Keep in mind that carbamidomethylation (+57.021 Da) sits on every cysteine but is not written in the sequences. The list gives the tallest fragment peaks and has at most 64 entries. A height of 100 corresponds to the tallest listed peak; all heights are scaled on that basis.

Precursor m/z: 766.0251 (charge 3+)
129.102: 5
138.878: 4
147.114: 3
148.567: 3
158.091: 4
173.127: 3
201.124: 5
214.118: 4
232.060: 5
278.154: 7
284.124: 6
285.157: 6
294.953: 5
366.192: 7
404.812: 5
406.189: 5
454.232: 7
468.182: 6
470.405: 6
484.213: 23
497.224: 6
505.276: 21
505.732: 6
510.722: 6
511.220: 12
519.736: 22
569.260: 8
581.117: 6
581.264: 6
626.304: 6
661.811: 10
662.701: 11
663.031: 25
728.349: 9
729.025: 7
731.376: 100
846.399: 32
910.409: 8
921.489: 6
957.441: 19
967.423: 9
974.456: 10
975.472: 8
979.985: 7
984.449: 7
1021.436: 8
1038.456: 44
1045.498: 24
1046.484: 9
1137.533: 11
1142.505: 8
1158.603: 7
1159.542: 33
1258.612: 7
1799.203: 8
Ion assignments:
147.11: y1 +K
278.15: y2 +M
505.28: y5 +GAV
731.38: y7 +PE
366.19: y7^2+
846.40: y8 +D
974.46: y9 +Q
1045.50: y10 +A
1159.54: y11 +N
1258.61: y12 +V
201.12: b2 +LS
581.26: b6
910.41: b9 +SNQ
967.42: b10 +G
484.21: b10^2+
1038.46: b11 +A
519.74: b11^2+
1137.53: b12 +V
569.26: b12^2+
661.81: b14^2+ +NA
129.10: y1-H2O
957.44: y9-NH3
1142.51: y11-NH3
1021.44: b11-NH3
510.72: b11-H2O^2+
511.22: b11-NH3^2+
173.13: a2
214.12: internal-VN
284.12: internal-PEG
285.16: internal-AVN
454.23: internal-PEGAV
Call: LSGDHASNQGAVNAQDPEGAVMK
Match probability: 0.99
Could also be: nothing close
Modifications: none; Elemental formula: C93H150N30O36S; Monoisotopic mass: 2295.0550 Da; Mass error: -0.7 ppm; Source protein: Leucine-rich repeat-containing protein 27 (LRRC27, Q9C0I9); Protein's organism: Homo sapiens; Residues the ladder does not order: L1-S2, G3-A6, S7-Q9, P17-E18, G19-V21

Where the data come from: Origin (species): Homo sapiens. Fragmentation mode: HCD.